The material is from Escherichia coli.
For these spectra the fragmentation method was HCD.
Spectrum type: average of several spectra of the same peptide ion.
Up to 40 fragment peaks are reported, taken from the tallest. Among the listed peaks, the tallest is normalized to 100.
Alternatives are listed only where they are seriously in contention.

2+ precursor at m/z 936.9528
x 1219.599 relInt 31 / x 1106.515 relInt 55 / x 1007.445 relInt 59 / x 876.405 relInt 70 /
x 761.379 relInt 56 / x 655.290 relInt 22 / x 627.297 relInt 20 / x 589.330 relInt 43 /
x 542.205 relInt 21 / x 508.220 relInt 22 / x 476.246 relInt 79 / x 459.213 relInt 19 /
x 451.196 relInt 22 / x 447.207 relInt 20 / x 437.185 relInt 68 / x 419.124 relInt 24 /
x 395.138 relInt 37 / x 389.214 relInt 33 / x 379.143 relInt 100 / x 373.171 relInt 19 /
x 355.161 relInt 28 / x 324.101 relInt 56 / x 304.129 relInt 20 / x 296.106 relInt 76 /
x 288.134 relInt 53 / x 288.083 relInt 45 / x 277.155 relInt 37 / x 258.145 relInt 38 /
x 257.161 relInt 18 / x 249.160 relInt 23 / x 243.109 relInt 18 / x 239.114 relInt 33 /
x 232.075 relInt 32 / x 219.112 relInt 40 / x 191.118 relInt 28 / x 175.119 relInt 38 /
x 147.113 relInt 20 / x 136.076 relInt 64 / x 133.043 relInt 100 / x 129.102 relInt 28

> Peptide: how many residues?
Residue count: 16.

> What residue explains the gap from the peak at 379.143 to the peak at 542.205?
Between the peaks lies a gap of 163.062, matching tyrosine (Y), for which the residue mass is 163.063.

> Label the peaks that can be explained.
147.11 (y1) | 389.21 (y3) | 476.25 (y4) | 589.33 (y5) | 761.38 (y7) | 219.11 (b2) | 379.14 (b3) | 542.21 (b4) | 655.29 (b5) | 129.10 (y1-H2O) | 257.16 (y2-H2O) | 258.15 (y2-NH3) | 191.12 (a2) | 627.30 (a5) | 373.17 (int GDIS) | 395.14 (int AC(+57.02)Y) | 437.19 (int C(+57.02)YL) | 508.22 (int AC(+57.02)YL) | 133.04 (imm C(cam)) | 136.08 (imm Y)

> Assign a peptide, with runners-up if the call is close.
FAC(+57.02)YLIVMNGDISNQK - 0.99

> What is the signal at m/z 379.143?
The peak at m/z 379.143 is b3: the first 3 residues (FAC), charge 1+.

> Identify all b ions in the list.
b2, b3, b4 and b5.

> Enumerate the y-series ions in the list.
y1, y3, y4, y5 and y7.